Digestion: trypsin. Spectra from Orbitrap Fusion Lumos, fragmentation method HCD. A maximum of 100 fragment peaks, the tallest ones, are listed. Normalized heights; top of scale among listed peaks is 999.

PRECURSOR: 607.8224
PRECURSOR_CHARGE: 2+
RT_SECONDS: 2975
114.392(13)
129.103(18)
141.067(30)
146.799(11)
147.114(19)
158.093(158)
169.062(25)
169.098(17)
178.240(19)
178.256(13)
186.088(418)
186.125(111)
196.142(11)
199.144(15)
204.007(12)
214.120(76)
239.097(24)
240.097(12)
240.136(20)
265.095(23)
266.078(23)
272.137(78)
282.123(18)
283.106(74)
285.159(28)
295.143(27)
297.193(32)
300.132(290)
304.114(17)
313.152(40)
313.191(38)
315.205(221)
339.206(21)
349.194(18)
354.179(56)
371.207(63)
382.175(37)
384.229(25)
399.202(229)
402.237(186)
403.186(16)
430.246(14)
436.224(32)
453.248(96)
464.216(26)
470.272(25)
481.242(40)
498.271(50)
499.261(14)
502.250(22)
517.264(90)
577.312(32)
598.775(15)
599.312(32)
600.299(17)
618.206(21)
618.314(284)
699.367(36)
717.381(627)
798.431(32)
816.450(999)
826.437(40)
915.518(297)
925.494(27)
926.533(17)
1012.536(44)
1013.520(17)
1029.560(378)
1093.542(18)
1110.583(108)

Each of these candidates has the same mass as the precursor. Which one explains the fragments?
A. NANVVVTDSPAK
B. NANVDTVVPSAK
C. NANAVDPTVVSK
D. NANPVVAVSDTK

Option A.

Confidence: secure, 99%
Ions assigned:
mz,ion
129.103,y1-H2O
147.114,y1
158.093,a2
169.062,b2-NH3
169.098,int. PA
186.088,b2
186.125,int. NV-CO
199.144,int. VV
214.120,int. NV
272.137,a3
282.123,b3-H2O
283.106,b3-NH3
285.159,int. ANV
297.193,y3-H2O
300.132,b3
304.114,int. TDS
313.191,int. NVV
315.205,y3
371.207,a4
382.175,b4-NH3
384.229,y4-H2O
399.202,b4
402.237,y4
403.186,int. VTDS
470.272,a5
481.242,b5-NH3
498.271,b5
517.264,y5
599.312,parent-NH3++
600.299,y6-H2O
618.314,y6
699.367,y7-H2O
717.381,y7
816.450,y8
915.518,y9
1012.536,y10-NH3
1029.560,y10